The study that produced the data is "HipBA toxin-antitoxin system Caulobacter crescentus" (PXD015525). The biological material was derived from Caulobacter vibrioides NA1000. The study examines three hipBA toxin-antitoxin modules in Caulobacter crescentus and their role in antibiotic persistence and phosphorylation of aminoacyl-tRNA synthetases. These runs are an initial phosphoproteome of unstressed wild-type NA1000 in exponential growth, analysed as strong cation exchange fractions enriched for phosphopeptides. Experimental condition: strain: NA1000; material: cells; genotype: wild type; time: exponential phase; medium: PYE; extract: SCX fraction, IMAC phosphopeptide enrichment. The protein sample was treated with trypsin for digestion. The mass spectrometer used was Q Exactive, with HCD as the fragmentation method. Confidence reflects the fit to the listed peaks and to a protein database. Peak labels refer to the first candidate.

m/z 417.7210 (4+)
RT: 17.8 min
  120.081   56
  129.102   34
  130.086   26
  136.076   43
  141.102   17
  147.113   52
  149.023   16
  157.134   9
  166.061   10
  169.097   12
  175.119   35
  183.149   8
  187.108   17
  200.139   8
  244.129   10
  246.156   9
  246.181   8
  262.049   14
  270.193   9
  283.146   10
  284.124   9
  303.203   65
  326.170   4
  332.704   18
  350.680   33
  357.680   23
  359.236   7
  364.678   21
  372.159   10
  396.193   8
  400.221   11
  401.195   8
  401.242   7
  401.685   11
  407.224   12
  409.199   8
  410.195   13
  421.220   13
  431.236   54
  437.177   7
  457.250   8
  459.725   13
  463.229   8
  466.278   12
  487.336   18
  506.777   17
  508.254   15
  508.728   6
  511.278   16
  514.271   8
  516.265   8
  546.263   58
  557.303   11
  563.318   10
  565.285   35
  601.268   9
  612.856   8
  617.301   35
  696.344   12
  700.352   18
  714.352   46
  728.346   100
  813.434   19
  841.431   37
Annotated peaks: 175.119 = y1 | 246.156 = y2 | 431.236 = y4 | 546.263 = y5 | 617.301 = y6 | 714.352 = y7 | 357.680 = y7++ | 409.199 = b3 | 565.285 = b5 | 283.146 = b5++ | 728.346 = b6 | 364.678 = b6++ | 841.431 = b7 | 421.220 = b7++ | 696.344 = y7-H2O | 700.352 = a6 | 813.434 = a7 | 141.102 = int PA-CO | 169.097 = int PA | 284.124 = int PAD | 136.076 = Imm-Y
Peptide call: RHDVGYILPADGQAR, 99%
Elemental formula: C72H114N24O22; Precursor mass error: +0.6 ppm; Bonds covered: 10 of 14; Species: Caulobacter vibrioides